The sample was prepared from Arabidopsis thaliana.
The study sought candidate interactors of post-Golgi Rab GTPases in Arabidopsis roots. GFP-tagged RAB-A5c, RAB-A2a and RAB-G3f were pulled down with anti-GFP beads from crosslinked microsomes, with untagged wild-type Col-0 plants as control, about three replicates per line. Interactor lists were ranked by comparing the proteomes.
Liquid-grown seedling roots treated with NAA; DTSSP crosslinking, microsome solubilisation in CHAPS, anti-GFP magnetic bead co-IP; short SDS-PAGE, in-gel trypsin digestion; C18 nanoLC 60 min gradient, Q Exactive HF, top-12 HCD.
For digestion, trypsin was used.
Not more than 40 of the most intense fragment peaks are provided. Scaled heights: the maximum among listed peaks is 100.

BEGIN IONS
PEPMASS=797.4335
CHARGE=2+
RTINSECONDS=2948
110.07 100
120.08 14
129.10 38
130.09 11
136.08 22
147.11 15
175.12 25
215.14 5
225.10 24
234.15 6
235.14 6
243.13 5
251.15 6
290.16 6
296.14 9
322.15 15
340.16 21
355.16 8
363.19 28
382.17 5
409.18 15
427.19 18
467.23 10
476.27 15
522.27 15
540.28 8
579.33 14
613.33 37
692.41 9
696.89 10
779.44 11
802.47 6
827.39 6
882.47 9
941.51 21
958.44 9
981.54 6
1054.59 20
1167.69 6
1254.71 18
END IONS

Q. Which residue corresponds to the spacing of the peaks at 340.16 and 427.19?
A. Difference 87.03, in line with serine (S) (residue mass 87.03).

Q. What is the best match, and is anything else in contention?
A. TTHSLLSAAVHITDK
P(correct): 0.99
Other contenders: none in contention

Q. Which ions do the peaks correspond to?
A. 110.07 H immonium | 129.10 y1-H2O | 130.09 y1-NH3 | 147.11 y1 | 215.14 IT internal | 225.10 HS internal | 251.15 HI internal | 322.15 b3-H2O | 340.16 b3 | 363.19 y3 | 409.18 b4-H2O | 427.19 b4 | 467.23 HITD internal | 476.27 y4 | 522.27 b5-H2O | 540.28 b5 | 613.33 y5 | 882.47 b9 | 941.51 y9 | 981.54 b10 | 1054.59 y10 | 1254.71 y12